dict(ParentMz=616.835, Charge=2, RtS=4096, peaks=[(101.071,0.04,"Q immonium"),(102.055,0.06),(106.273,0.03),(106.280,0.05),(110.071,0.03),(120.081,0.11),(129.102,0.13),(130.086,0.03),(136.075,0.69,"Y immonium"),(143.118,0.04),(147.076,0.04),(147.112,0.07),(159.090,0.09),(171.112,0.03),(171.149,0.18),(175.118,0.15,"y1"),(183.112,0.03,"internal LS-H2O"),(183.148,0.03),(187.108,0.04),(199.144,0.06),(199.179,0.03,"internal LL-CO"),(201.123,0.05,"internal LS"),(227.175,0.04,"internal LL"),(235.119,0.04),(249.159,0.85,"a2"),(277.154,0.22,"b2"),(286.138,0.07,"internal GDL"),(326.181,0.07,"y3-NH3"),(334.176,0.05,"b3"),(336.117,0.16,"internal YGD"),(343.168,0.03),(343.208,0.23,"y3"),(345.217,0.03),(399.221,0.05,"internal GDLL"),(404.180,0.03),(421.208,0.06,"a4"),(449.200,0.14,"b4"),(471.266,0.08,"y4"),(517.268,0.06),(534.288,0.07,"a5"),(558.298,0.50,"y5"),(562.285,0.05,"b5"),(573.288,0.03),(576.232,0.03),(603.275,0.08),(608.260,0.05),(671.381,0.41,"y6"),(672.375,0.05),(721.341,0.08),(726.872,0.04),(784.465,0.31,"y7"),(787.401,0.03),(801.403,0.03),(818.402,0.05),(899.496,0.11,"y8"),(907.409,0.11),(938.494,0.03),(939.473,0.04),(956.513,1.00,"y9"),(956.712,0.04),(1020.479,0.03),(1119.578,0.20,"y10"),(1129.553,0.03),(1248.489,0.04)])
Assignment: LYGDLLSQPAR
Estimated confidence: 0.99
Modifications: none; Theoretical neutral mass: 1231.6561 Da; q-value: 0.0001; Order not fixed by the main ion series: P9-A10

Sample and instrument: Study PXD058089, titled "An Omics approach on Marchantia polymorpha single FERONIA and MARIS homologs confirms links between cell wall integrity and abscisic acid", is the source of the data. The sample material stems from Marchantia polymorpha. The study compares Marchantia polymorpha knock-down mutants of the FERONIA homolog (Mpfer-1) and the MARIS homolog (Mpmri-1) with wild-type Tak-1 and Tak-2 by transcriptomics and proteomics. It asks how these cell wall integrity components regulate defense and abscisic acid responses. The sample: run type: fraction series; material: thallus with rhizoids; pooled conditions: Tak-1, Tak-2, Mpfer-1, Mpmri-1; extract: strong cation exchange fractionation; fraction: SCX fraction 7. Proteins were proteolysed with trypsin. Precursors were fragmented using HCD; instrument: Q Exactive Plus.